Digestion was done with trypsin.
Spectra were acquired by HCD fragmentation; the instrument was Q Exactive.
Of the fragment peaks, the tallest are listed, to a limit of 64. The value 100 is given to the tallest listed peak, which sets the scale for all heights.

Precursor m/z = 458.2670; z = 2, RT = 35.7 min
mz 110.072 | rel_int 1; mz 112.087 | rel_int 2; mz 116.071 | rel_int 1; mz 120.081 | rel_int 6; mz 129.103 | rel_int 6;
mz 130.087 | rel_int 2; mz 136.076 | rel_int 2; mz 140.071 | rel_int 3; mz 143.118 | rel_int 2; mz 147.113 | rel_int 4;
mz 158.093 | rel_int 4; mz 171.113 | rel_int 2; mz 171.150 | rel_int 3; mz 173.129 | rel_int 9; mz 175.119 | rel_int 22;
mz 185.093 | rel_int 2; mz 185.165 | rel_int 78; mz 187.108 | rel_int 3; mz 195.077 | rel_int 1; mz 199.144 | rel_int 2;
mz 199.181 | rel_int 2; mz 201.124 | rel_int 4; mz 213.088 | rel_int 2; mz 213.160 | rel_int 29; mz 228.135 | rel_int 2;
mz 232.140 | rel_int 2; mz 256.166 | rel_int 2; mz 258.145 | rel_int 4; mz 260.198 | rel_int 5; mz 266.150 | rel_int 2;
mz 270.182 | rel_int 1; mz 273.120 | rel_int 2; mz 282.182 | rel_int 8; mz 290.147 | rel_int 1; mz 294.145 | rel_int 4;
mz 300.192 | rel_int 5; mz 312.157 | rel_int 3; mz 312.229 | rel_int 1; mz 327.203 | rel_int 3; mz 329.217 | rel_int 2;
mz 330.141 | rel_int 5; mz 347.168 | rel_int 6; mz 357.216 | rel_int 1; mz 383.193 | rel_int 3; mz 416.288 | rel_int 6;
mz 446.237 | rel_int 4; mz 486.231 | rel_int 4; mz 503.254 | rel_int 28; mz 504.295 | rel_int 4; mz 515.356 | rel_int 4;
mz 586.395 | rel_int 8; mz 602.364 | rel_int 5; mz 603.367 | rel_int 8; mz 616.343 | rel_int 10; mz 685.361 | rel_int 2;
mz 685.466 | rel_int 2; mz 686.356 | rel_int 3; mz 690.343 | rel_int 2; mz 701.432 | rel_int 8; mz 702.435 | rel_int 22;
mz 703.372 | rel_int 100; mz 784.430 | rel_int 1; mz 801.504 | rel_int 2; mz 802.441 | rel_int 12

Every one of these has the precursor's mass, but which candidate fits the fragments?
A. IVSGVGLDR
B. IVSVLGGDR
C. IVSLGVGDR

C, IVSLGVGDR.

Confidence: 99%
Fragment matches: 112.087 immonium R-NH3, 143.118 LG-CO internal, 158.093 y1-NH3, 171.113 LG internal, 173.129 SL-CO internal, 175.119 y1, 185.165 a2, 187.108 VS internal, 201.124 SL internal, 213.160 b2, 258.145 SLG internal, 270.182 LGV internal, 273.120 y2-NH3, 282.182 b3-H2O, 290.147 y2, 300.192 b3, 327.203 LGVG internal, 330.141 y3-NH3, 347.168 y3, 357.216 VSLG internal, 446.237 y4, 486.231 y5-NH3, 503.254 y5, 616.343 y6, 685.361 y7-H2O, 703.372 y7, 784.430 y8-H2O, 802.441 y8